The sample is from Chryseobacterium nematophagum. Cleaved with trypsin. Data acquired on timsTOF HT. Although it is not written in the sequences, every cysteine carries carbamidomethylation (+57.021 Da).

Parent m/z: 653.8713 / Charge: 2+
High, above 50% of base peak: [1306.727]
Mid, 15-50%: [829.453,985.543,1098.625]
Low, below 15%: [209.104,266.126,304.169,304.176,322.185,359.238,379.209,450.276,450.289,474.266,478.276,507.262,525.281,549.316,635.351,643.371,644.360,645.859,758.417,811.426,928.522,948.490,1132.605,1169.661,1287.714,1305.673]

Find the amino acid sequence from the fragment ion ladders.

Precursor m/z 653.8713, charge 2+, neutral mass 1305.728 Da.

The y ions, taken from the C-terminus, build up from water plus a proton (19.018):
y(n) 359.238: +340.220 = an unread stretch
y(n) 474.266: +115.028 = D
y(n) 758.417: +284.151 = maybe Q + R; order not shown
y(n) 829.453: +71.036 = A
y(n) 928.522: +99.069 = V
y(n) 985.543: +57.021 = G
y(n) 1098.625: +113.082 = L/I
y(n) 1169.661: +71.036 = A
Mass difference, last y ion to MH+: 137.07 = H

b ions read from the N-terminal end; the starting point is a proton (1.007):
b2 209.104: +208.097 = maybe A + H; order not shown
b3 322.185: +113.081 = L/I
b4 379.209: +57.024 = G
b5 478.276: +99.067 = V
b6 549.316: +71.040 = A
b(n) 948.490: +399.174 = an unread stretch
b(n) 1132.605: +184.115 = maybe A + L/I; order not shown
MH+ - H2O - last b ion: 156.12 = R

Result: HALGVA[gap 284.151]D[gap 184.115]R, incomplete where a mass is shown. Read L as L or I.

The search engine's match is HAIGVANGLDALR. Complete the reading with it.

NGL accounts for the 284.151 gap (calc. 284.148).
AL accounts for the 184.115 gap (calc. 184.121).
The whole peptide comes to 1305.715 Da, against 1305.728 measured.

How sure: 99%
Explained peaks: 209.104 b2, 304.176 b3-H2O, 322.185 b3, 359.238 y3, 379.209 b4, 474.266 y4, 478.276 b5, 549.316 b6, 758.417 y7, 829.453 y8, 928.522 y9, 948.490 b10, 985.543 y10, 1098.625 y11, 1132.605 b12, 1169.661 y12, 1306.727 precursor